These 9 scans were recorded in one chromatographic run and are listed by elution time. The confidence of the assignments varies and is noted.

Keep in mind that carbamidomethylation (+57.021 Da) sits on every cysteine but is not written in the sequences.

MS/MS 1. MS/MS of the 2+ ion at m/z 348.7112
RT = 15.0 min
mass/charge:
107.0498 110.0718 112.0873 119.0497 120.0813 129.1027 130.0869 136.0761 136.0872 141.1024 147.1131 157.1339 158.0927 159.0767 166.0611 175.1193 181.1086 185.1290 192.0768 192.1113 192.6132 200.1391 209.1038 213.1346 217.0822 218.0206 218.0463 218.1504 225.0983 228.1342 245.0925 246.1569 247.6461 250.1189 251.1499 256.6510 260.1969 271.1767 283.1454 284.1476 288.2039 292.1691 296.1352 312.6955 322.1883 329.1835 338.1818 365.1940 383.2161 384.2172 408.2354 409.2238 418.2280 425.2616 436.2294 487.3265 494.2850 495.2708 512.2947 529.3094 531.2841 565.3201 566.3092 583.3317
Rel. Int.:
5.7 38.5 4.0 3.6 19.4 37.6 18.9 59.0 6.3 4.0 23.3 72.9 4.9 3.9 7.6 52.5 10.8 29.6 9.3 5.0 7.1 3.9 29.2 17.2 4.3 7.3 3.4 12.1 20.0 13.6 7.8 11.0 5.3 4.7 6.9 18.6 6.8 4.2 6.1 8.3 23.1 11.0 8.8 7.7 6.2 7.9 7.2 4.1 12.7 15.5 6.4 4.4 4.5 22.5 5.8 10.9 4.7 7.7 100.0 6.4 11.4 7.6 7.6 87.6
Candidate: KAAHAAK
Confidence in the match: 90%
Precursor error: -0.0 ppm
Measured neutral mass: 695.408 Da
Fragment matches: 110.0718 -> imm(H); 129.1027 -> y1-H2O; 130.0869 -> y1-NH3; 147.1131 -> y1; 200.1391 -> b2; 218.1504 -> y2; 271.1767 -> b3; 408.2354 -> b4; 409.2238 -> y4-NH3

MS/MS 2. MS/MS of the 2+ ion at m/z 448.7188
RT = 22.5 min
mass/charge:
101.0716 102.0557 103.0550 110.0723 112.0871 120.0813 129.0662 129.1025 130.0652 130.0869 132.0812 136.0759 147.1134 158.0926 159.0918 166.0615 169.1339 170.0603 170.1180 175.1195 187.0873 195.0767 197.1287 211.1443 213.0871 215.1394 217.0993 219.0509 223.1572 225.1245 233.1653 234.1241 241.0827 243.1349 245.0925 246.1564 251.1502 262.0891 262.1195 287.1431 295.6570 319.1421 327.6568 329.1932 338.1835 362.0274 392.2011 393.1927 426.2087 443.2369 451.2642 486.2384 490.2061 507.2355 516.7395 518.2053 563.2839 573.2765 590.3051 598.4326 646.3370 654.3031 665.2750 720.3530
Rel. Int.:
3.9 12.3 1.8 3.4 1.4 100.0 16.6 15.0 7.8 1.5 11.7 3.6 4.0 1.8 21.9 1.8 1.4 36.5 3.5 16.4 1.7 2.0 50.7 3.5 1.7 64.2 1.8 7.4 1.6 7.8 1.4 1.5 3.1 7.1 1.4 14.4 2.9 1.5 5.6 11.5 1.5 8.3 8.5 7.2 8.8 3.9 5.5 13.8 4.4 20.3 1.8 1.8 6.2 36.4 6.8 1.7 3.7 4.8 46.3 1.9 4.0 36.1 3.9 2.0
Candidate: EIFNM[Oxidation]AR
Confidence in the match: 99%
Precursor error: +1.0 ppm
Source protein: Apolipoprotein B-100 (APOB, P04114)
Measured neutral mass: 895.423 Da
Fragment matches: 102.0557 -> a1; 112.0871 -> imm(R-NH3); 120.0813 -> imm(F); 158.0926 -> y1-NH3; 175.1195 -> y1; 215.1394 -> a2; 225.1245 -> b2-H2O; 234.1241 -> internal-FN-CO; 243.1349 -> b2; 246.1564 -> y2; 262.1195 -> internal-FN; 295.6570 -> y5-CH4SO++; 319.1421 -> y5-NH3++; 327.6568 -> y5++; 329.1932 -> y3-CH4SO; 393.1927 -> y3; 443.2369 -> y4-CH4SO; 486.2384 -> b4-H2O; 490.2061 -> y4-NH3; 507.2355 -> y4; 590.3051 -> y5-CH4SO; 654.3031 -> y5

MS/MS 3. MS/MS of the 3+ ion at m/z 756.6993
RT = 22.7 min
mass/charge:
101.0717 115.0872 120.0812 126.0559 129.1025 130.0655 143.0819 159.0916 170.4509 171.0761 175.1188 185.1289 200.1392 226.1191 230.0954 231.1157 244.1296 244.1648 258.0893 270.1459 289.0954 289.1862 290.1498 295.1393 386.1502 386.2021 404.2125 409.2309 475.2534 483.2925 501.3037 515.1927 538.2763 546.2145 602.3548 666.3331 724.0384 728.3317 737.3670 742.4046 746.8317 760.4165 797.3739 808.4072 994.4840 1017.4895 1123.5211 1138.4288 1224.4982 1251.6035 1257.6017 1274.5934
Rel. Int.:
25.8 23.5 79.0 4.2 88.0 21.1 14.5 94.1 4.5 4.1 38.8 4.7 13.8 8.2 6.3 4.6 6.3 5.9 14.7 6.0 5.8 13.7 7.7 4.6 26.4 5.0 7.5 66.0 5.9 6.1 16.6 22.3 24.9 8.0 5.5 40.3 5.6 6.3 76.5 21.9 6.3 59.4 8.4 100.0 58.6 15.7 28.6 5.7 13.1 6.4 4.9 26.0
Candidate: KATTVTGTPCQEWAAQEPHR
Confidence in the match: 99%
Precursor error: +0.3 ppm
Source protein: Apolipoprotein(a) (LPA, P08519)
Measured neutral mass: 2267.076 Da
Fragment matches: 101.0717 -> imm(Q); 115.0872 -> internal-AA-CO; 143.0819 -> internal-AA; 159.0916 -> imm(W); 175.1188 -> y1; 200.1392 -> b2; 230.0954 -> internal-PC-CO; 258.0893 -> internal-PC; 289.0954 -> internal-CQ; 386.1502 -> internal-PCQ; 409.2309 -> y3; 483.2925 -> b5-H2O; 501.3037 -> b5; 515.1927 -> internal-PCQE; 538.2763 -> y4; 602.3548 -> b6; 666.3331 -> y5; 737.3670 -> y6; 742.4046 -> b8-H2O; 760.4165 -> b8; 808.4072 -> y7; 994.4840 -> y8; 1017.4895 -> b10; 1123.5211 -> y9; 1251.6035 -> y10; 1274.5934 -> b12

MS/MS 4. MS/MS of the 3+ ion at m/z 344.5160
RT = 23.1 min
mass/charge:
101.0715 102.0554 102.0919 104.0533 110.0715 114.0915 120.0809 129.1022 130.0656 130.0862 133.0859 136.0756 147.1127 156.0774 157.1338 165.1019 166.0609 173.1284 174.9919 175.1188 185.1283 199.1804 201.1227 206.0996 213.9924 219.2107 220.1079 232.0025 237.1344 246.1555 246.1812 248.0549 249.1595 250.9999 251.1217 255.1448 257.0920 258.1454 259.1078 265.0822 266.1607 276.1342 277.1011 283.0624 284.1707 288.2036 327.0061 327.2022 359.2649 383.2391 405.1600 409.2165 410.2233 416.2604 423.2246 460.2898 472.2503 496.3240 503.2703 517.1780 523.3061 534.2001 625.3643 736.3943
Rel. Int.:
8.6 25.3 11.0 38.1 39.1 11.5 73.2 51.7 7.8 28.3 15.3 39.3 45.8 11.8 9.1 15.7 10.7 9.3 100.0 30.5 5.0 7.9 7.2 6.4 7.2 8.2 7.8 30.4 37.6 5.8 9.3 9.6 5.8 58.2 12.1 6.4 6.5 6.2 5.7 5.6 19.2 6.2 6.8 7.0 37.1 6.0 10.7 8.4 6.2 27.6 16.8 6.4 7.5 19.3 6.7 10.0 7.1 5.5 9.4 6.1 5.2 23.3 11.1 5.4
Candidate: MFQEIVHK
Confidence in the match: 99%
Precursor error: -0.8 ppm
Source protein: Beta-Ala-His dipeptidase (CNDP1, Q96KN2)
Measured neutral mass: 1030.526 Da
Fragment matches: 101.0715 -> imm(Q); 102.0554 -> imm(E); 104.0533 -> imm(M); 110.0715 -> imm(H); 120.0809 -> imm(F); 129.1022 -> y1-H2O; 130.0862 -> y1-NH3; 147.1127 -> y1; 251.1217 -> a2; 266.1607 -> y2-H2O; 284.1707 -> y2; 383.2391 -> y3; 496.3240 -> y4; 625.3643 -> y5; 736.3943 -> y6-NH3

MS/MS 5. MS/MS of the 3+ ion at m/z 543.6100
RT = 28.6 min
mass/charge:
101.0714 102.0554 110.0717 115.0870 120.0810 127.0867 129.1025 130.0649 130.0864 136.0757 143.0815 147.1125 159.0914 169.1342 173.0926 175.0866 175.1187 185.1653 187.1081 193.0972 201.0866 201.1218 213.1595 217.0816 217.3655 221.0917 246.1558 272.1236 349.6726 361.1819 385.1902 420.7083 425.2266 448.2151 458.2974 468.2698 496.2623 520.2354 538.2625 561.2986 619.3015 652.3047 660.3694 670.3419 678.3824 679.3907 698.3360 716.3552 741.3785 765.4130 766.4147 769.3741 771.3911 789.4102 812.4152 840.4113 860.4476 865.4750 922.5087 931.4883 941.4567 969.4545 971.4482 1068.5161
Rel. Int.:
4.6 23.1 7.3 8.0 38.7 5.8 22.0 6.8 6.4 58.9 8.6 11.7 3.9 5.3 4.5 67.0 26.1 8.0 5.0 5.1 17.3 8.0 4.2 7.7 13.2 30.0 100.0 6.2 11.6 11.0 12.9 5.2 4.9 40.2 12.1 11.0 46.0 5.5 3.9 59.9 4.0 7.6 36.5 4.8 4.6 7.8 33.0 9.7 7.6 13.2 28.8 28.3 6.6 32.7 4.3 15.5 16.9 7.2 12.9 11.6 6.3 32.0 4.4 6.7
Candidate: FHATRGPDVSLSADR
Confidence in the match: 80%
Other candidates: FHATRGPDSVLSADR - 10%
Measured neutral mass: 1627.808 Da
Fragment matches under the best match: 110.0717 -> imm(H); 120.0810 -> imm(F); 175.1187 -> y1; 361.1819 -> y3; 448.2151 -> y4; 561.2986 -> y5; 670.3419 -> b6; 741.3785 -> y14++; 1068.5161 -> b10

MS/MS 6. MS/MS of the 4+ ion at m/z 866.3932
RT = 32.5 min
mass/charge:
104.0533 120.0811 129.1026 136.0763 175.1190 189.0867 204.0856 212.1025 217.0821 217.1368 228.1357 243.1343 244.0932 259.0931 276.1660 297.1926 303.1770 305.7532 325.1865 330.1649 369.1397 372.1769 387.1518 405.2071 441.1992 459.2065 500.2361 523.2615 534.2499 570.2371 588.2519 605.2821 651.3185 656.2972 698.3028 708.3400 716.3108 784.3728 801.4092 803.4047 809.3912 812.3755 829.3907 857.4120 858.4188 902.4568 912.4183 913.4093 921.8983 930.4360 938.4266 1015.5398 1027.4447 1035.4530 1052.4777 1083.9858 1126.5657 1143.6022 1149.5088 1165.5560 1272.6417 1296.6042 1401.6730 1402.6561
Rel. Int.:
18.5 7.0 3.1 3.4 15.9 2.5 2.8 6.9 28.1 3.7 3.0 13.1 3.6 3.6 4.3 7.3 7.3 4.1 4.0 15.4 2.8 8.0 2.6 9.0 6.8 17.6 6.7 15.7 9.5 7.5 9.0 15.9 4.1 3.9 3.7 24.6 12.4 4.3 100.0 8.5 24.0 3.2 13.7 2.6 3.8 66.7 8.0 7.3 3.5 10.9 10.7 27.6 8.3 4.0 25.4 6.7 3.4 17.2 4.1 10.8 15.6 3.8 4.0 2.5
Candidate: TEGRPDM[Oxidation]KTELFSSSCPGGIMLNETGQGYQR
Confidence in the match: 90%
Precursor error: -6.1 ppm
Source protein: Apolipoprotein M (APOM, O95445)
Measured neutral mass: 3461.544 Da
Fragment matches: 104.0533 -> imm(M); 120.0811 -> imm(F); 136.0763 -> imm(Y); 175.1190 -> y1; 212.1025 -> internal-PGG; 228.1357 -> internal-GGI; 303.1770 -> y2; 325.1865 -> internal-PGGI; 523.2615 -> y4; 651.3185 -> y5; 656.2972 -> b6; 708.3400 -> y6; 809.3912 -> y7; 913.4093 -> b8-H2O; 921.8983 -> b16++; 938.4266 -> y8; 1027.4447 -> b19++; 1035.4530 -> y9-NH3; 1052.4777 -> y9; 1083.9858 -> b20++; 1149.5088 -> b21++; 1165.5560 -> y10; 1296.6042 -> y11
Likely also present: SELEEQLTPVAEETR, 2+, precursor 865.92. Ions: 217.0821 -> b2; 276.1660 -> y2; 330.1649 -> b3; 405.2071 -> y3; 459.2065 -> b4; 534.2499 -> y4; 588.2519 -> b5; 716.3108 -> b6; 801.4092 -> y7; 829.3907 -> b7; 902.4568 -> y8; 930.4360 -> b8; 1015.5398 -> y9; 1126.5657 -> b10; 1143.6022 -> y10; 1272.6417 -> y11; 1401.6730 -> y12

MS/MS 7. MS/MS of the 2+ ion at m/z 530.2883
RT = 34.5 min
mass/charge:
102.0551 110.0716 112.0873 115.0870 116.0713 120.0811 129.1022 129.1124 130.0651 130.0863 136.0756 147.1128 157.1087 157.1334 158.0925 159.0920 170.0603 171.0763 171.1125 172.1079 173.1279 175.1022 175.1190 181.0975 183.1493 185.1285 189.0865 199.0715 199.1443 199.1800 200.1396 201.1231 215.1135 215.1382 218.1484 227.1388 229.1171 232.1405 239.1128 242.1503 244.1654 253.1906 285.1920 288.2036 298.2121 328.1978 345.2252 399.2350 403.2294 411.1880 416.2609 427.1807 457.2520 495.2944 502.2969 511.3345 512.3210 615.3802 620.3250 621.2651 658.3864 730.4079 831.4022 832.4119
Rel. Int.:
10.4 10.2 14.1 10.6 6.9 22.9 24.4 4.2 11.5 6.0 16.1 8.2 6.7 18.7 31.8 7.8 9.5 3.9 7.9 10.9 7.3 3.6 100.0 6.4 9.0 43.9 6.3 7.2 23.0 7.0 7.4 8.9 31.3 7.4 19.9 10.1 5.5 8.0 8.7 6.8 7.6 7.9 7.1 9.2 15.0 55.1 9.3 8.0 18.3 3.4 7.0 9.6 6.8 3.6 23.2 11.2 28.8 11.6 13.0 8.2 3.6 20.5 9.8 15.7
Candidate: ESIDLVLDR
Confidence in the match: 99%
Precursor error: +1.2 ppm
Source protein: Tubulin alpha-8 chain (TUBA8, Q9NY65)
Measured neutral mass: 1058.562 Da
Fragment matches: 102.0551 -> a1; 112.0873 -> imm(R-NH3); 129.1124 -> imm(R); 157.1087 -> y1-H2O; 158.0925 -> y1-NH3; 175.1190 -> y1; 189.0865 -> a2; 199.0715 -> b2-H2O; 403.2294 -> y3; 427.1807 -> b4-H2O; 457.2520 -> y8-NH3++; 502.2969 -> y4; 615.3802 -> y5; 730.4079 -> y6

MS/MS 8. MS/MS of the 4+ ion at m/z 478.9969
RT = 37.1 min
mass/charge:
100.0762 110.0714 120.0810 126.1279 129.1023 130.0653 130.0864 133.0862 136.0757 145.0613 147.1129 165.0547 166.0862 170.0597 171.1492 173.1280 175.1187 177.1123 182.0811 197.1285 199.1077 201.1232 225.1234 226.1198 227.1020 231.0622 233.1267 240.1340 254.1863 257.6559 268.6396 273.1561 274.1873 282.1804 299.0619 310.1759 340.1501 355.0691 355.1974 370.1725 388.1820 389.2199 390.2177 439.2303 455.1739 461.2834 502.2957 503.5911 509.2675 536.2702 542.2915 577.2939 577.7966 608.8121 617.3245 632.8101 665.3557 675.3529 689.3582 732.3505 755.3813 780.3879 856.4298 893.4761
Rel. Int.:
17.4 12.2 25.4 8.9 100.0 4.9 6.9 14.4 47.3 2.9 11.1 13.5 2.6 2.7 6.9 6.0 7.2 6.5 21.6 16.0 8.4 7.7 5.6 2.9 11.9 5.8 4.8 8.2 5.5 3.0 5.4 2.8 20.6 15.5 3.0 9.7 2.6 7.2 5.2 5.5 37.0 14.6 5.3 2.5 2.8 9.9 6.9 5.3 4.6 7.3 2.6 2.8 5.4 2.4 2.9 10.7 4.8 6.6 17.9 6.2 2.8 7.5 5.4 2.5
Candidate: SGKDPNHFRPAGLPEKY
Confidence in the match: 90%
Precursor error: -0.3 ppm
Source protein: Serum amyloid A-1 protein (SAA1, P0DJI8)
Measured neutral mass: 1911.958 Da
Fragment matches: 110.0714 -> imm(H); 120.0810 -> imm(F); 136.0757 -> imm(Y); 145.0613 -> b2; 182.0811 -> y1; 226.1198 -> internal-PAG; 268.6396 -> y4++; 273.1561 -> b3; 310.1759 -> y2; 355.1974 -> internal-PEK; 370.1725 -> b4-H2O; 388.1820 -> b4; 509.2675 -> y13+++; 536.2702 -> y4; 632.8101 -> b12++; 689.3582 -> b13++

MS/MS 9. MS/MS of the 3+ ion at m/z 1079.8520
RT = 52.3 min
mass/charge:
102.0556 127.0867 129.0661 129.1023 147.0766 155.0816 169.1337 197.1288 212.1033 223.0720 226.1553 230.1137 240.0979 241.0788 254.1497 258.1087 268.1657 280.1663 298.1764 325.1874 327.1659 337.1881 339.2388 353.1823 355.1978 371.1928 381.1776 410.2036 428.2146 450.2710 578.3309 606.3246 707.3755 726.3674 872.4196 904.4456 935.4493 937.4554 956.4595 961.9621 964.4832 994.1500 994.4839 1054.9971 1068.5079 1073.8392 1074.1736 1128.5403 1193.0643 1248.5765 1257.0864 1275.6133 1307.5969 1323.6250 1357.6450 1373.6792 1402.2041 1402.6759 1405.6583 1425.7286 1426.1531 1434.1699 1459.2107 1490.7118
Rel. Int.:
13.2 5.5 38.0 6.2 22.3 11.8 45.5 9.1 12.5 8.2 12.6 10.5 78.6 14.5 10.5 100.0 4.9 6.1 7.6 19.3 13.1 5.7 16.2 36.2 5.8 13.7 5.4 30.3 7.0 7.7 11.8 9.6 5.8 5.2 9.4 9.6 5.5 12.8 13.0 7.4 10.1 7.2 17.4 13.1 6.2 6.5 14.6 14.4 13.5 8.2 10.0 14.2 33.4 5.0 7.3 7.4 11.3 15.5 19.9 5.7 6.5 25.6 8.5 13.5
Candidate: EQLGPVTQEFWDNLEKETEGLRQEM[Oxidation]SK
Confidence in the match: 99%
Precursor error: +1.4 ppm
Source protein: Apolipoprotein A-I (APOA1, P02647)
Measured neutral mass: 3236.534 Da
Fragment matches: 102.0556 -> a1; 127.0867 -> internal-GP-CO; 129.1023 -> y1-H2O; 155.0816 -> internal-GP; 169.1337 -> internal-PV-CO; 197.1288 -> internal-PV; 230.1137 -> a2; 240.0979 -> b2-H2O; 241.0788 -> b2-NH3; 254.1497 -> internal-GPV; 258.1087 -> b2; 268.1657 -> internal-LGP; 280.1663 -> internal-PVT-H2O; 298.1764 -> internal-PVT; 353.1823 -> b3-H2O; 355.1978 -> internal-GPVT; 371.1928 -> b3; 381.1776 -> y3; 410.2036 -> b4-H2O; 428.2146 -> b4; 606.3246 -> b6-H2O; 707.3755 -> b7-H2O; 726.3674 -> y12++; 904.4456 -> y15++; 956.4595 -> y24+++; 961.9621 -> y16++; 964.4832 -> y8; 994.1500 -> y25+++; 994.4839 -> y25+++ 13C; 1054.9971 -> y17++; 1073.8392 -> precursor-H2O+++; 1074.1736 -> precursor-NH3+++; 1128.5403 -> y18++; 1193.0643 -> y19++; 1248.5765 -> y20-NH3++; 1257.0864 -> y20++; 1275.6133 -> y21-CH4SO++; 1307.5969 -> y21++; 1323.6250 -> y11; 1373.6792 -> y23-CH4SO++; 1405.6583 -> y23++; 1434.1699 -> y24++; 1490.7118 -> y25++

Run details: Source species: Homo sapiens. The study characterises the protein composition of HDL particles isolated from plasma of non-diabetic hemodialysis patients and compares it with HDL from healthy potential kidney donors. Label-free quantification identifies HDL proteins that are more or less abundant in hemodialysis patients. Conditions of this sample: material: HDL from plasma; clinical group: healthy control (potential kidney donor). Peptides were generated by digestion with trypsin. The instrument used was Q Exactive.